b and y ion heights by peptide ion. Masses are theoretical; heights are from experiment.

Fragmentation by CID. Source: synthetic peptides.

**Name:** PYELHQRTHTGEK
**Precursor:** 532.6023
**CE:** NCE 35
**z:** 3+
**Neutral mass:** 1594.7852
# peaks
(261.123, 0.07) [b2]
(276.155, 0.01) [y2]
(286.145, 0.01) [y5(2+)]
(320.658, 0.01) [b5(2+)]
(333.177, 0.01) [y3]
(390.166, 0.08) [b3]
(414.720, 0.03) [y7(2+)]
(434.225, 0.02) [y4]
(462.738, 0.06) [b7(2+)]
(478.749, 0.18) [y8(2+)]
(503.250, 0.03) [b4]
(513.262, 0.06) [b8(2+)]
(547.279, 0.17) [y9(2+)]
(571.283, 0.03) [y5]
(581.791, 0.08) [b9(2+)]
(603.821, 0.29) [y10(2+)]
(640.309, 0.05) [b5]
(668.342, 0.99) [y11(2+)]
(672.331, 0.07) [y6]
(725.347, 0.36) [b12(2+)]
(749.873, 1.00) [y12(2+)]
(768.367, 0.02) [b6]
(828.432, 0.02) [y7]
(924.469, 0.01) [b7]
(956.491, 0.02) [y8]
(1025.516, 0.01) [b8]
END

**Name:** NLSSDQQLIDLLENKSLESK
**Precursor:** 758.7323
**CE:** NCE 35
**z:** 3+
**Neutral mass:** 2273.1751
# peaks
(228.134, 0.02) [b2]
(234.145, 0.01) [y2]
(282.155, 0.01) [y5(2+)]
(315.166, 0.01) [b3]
(346.203, 0.01) [y6(2+)]
(363.187, 0.01) [y3]
(402.198, 0.01) [b4]
(403.224, 0.01) [y7(2+)]
(476.271, 0.01) [y4]
(517.225, 0.01) [b5]
(524.288, 0.01) [y9(2+)]
(563.304, 0.01) [y5]
(580.830, 0.02) [y10(2+)]
(638.343, 0.02) [y11(2+)]
(645.284, 0.03) [b6]
(691.398, 0.02) [y6]
(751.427, 0.01) [y13(2+)]
(805.441, 0.01) [y7]
(815.457, 0.03) [y14(2+)]
(856.447, 0.01) [b15(2+)]
(879.486, 0.04) [y15(2+)]
(886.427, 0.01) [b8]
(899.963, 0.01) [b16(2+)]
(934.484, 0.01) [y8]
(936.999, 0.03) [y16(2+)]
(956.505, 0.01) [b17(2+)]
(999.511, 0.02) [b9]
(1021.026, 0.01) [b18(2+)]
(1024.031, 1.00) [y18(2+)]
(1047.568, 0.01) [y9]
(1064.542, 0.02) [b19(2+)]
(1080.573, 0.01) [y19(2+)]
(1114.537, 0.01) [b10]
(1160.652, 0.01) [y10]
(1227.622, 0.01) [b11]
(1275.679, 0.01) [y11]
(1340.706, 0.01) [b12]
(1388.763, 0.01) [y12]
(1469.748, 0.01) [b13]
(1583.791, 0.01) [b14]
(1757.964, 0.01) [y15]
END

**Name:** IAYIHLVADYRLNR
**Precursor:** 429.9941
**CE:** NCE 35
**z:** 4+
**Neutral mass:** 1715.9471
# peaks
(175.119, 0.01) [y1]
(185.128, 0.08) [b2]
(241.142, 0.01) [y5(3+)]
(279.484, 0.01) [y6(3+)]
(279.677, 0.01) [y4(2+)]
(289.162, 0.01) [y2]
(299.671, 0.01) [b5(2+)]
(303.163, 0.01) [y7(3+)]
(336.186, 0.01) [y8(3+)]
(348.192, 0.01) [b3]
(356.213, 0.01) [b6(2+)]
(361.209, 1.00) [y5(2+)]
(373.880, 0.01) [y9(3+)]
(402.246, 0.01) [y3]
(405.747, 0.03) [b7(2+)]
(418.722, 0.01) [y6(2+)]
(419.567, 0.06) [y10(3+)]
(439.243, 0.01) [b11(3+)]
(441.266, 0.01) [b8(2+)]
(454.241, 0.02) [y7(2+)]
(457.261, 0.06) [y11(3+)]
(461.276, 0.01) [b4]
(498.779, 0.31) [b9(2+)]
(503.775, 0.05) [y8(2+)]
(511.616, 0.79) [y12(3+)]
(560.317, 0.05) [y9(2+)]
(580.311, 0.01) [b10(2+)]
(598.335, 0.01) [b5]
(628.847, 0.04) [y10(2+)]
(658.362, 0.01) [b11(2+)]
(685.389, 0.01) [y11(2+)]
(711.419, 0.01) [b6]
(721.410, 0.01) [y5]
(802.439, 0.01) [y13(2+)]
(810.487, 0.01) [b7]
(881.524, 0.01) [b8]
(996.551, 0.01) [b9]
END

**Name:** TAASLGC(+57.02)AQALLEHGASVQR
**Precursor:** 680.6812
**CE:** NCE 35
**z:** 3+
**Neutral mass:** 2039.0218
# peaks
(244.129, 0.02) [b3]
(245.143, 0.01) [y4(2+)]
(303.178, 0.01) [y2]
(309.172, 0.01) [y6(2+)]
(331.161, 0.02) [b4]
(377.701, 0.01) [y7(2+)]
(402.246, 0.01) [y3]
(442.223, 0.01) [y8(2+)]
(444.245, 0.06) [b5]
(489.278, 0.01) [y4]
(498.765, 0.05) [y9(2+)]
(501.267, 0.01) [b6]
(555.307, 0.02) [y10(2+)]
(560.315, 0.01) [y5]
(590.825, 0.03) [y11(2+)]
(617.337, 0.12) [y6]
(654.855, 0.05) [y12(2+)]
(661.297, 0.01) [b7]
(690.373, 0.06) [y13(2+)]
(712.354, 0.01) [b14(2+)]
(732.334, 0.01) [b8]
(754.395, 0.02) [y7]
(770.388, 0.20) [y14(2+)]
(776.383, 0.01) [b16(2+)]
(798.899, 1.00) [y15(2+)]
(855.441, 0.33) [y16(2+)]
(860.393, 0.01) [b9]
(869.433, 0.01) [b18(2+)]
(883.438, 0.01) [y8]
(898.957, 0.48) [y17(2+)]
(931.430, 0.01) [b10]
(933.462, 0.01) [b19(2+)]
(934.476, 0.37) [y18(2+)]
(969.994, 0.01) [y19(2+)]
(996.522, 0.01) [y9]
(1044.514, 0.01) [b11]
(1109.606, 0.01) [y10]
(1157.598, 0.01) [b12]
(1180.643, 0.01) [y11]
(1286.641, 0.01) [b13]
(1308.702, 0.01) [y12]
(1379.739, 0.01) [y13]
(1423.700, 0.01) [b14]
END

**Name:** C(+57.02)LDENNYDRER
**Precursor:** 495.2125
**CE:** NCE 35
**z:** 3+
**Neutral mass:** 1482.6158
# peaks
(175.119, 0.01) [y1]
(230.635, 0.03) [y3(2+)]
(274.122, 0.06) [b2]
(288.148, 0.01) [y4(2+)]
(304.162, 0.01) [y2]
(369.680, 0.01) [y5(2+)]
(389.149, 0.03) [b3]
(426.702, 0.02) [y6(2+)]
(460.263, 0.03) [y3]
(483.723, 0.18) [y7(2+)]
(518.192, 0.01) [b4]
(548.244, 0.22) [y8(2+)]
(575.290, 0.01) [y4]
(590.738, 0.01) [b9(2+)]
(605.758, 1.00) [y9(2+)]
(632.234, 0.01) [b5]
(655.259, 0.01) [b10(2+)]
(662.300, 0.14) [y10(2+)]
(738.353, 0.01) [y5]
(746.277, 0.01) [b6]
(852.396, 0.01) [y6]
(909.341, 0.01) [b7]
(1024.368, 0.01) [b8]
END

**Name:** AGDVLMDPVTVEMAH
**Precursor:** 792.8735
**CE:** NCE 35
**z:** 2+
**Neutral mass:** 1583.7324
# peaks
(227.114, 0.02) [y2]
(244.093, 0.08) [b3]
(343.161, 0.10) [b4]
(358.154, 0.06) [y3]
(442.221, 0.02) [y8(2+)]
(456.245, 0.29) [b5]
(487.197, 0.20) [y4]
(565.254, 0.12) [y10(2+)]
(586.265, 0.08) [y5]
(587.286, 0.39) [b6]
(671.331, 0.20) [y12(2+)]
(687.313, 0.26) [y6]
(702.313, 0.56) [b7]
(757.355, 0.19) [y14(2+)]
(786.381, 0.04) [y7]
(799.365, 0.04) [b8]
(883.434, 0.98) [y8]
(898.434, 0.19) [b9]
(998.461, 0.99) [y9]
(999.482, 0.37) [b10]
(1098.550, 0.17) [b11]
(1129.502, 1.00) [y10]
(1227.593, 0.04) [b12]
(1242.586, 0.41) [y11]
(1341.654, 0.04) [y12]
(1358.633, 0.03) [b13]
(1429.670, 0.26) [b14]
(1456.681, 0.01) [y13]
END

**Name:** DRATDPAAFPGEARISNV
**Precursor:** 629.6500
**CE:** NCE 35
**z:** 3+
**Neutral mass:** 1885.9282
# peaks
(232.129, 0.07) [y2]
(272.135, 0.01) [b2]
(319.161, 0.03) [y3]
(330.195, 0.01) [y6(2+)]
(343.172, 0.01) [b3]
(364.172, 0.01) [b7(2+)]
(394.717, 0.01) [y7(2+)]
(399.691, 0.13) [b8(2+)]
(423.227, 0.01) [y8(2+)]
(432.245, 0.05) [y4]
(444.220, 0.01) [b4]
(471.754, 0.99) [y9(2+)]
(473.225, 0.43) [b9(2+)]
(521.751, 0.11) [b10(2+)]
(545.288, 0.25) [y10(2+)]
(550.262, 0.03) [b11(2+)]
(559.247, 0.03) [b5]
(580.807, 0.06) [y11(2+)]
(588.346, 0.04) [y5]
(614.783, 0.10) [b12(2+)]
(616.325, 0.01) [y12(2+)]
(650.302, 0.04) [b13(2+)]
(656.300, 0.01) [b6]
(659.383, 0.08) [y6]
(664.852, 0.01) [y13(2+)]
(722.365, 0.01) [y14(2+)]
(727.337, 0.04) [b7]
(728.352, 0.21) [b14(2+)]
(772.889, 0.01) [y15(2+)]
(784.894, 0.26) [b15(2+)]
(788.426, 0.03) [y7]
(798.374, 0.25) [b8]
(808.407, 0.01) [y16(2+)]
(828.410, 1.00) [b16(2+)]
(845.448, 0.11) [y8]
(885.432, 0.35) [b17(2+)]
(886.458, 0.17) [y17(2+)]
(942.500, 0.70) [y9]
(945.442, 0.38) [b9]
(1042.495, 0.01) [b10]
(1089.569, 0.05) [y10]
(1099.517, 0.01) [b11]
(1160.606, 0.01) [y11]
(1299.596, 0.01) [b13]
END

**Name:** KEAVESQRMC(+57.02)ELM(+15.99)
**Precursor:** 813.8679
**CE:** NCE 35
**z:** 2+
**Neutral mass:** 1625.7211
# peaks
(258.145, 0.05) [b2]
(279.137, 0.05) [y2]
(329.182, 0.03) [b3]
(408.180, 0.01) [y3]
(428.180, 0.06) [y6(2+)]
(428.250, 0.06) [b4]
(464.746, 0.01) [b8(2+)]
(492.209, 0.01) [y7(2+)]
(530.266, 0.01) [b9(2+)]
(557.293, 0.11) [b5]
(568.211, 0.05) [y4]
(600.246, 0.01) [y9(2+)]
(610.282, 0.07) [b10(2+)]
(644.325, 0.04) [b6]
(649.781, 0.02) [y10(2+)]
(674.803, 0.31) [b11(2+)]
(685.299, 0.03) [y11(2+)]
(699.251, 0.05) [y5]
(731.345, 1.00) [b12(2+)]
(749.820, 0.06) [y12(2+)]
(772.384, 0.15) [b7]
(855.352, 0.13) [y6]
(928.485, 0.12) [b8]
(983.411, 0.08) [y7]
(1059.525, 0.13) [b9]
(1070.443, 0.42) [y8]
(1199.485, 0.33) [y9]
(1219.556, 0.06) [b10]
(1298.554, 0.11) [y10]
(1348.598, 0.14) [b11]
(1369.591, 0.20) [y11]
(1461.682, 0.07) [b12]
(1498.633, 0.12) [y12]
END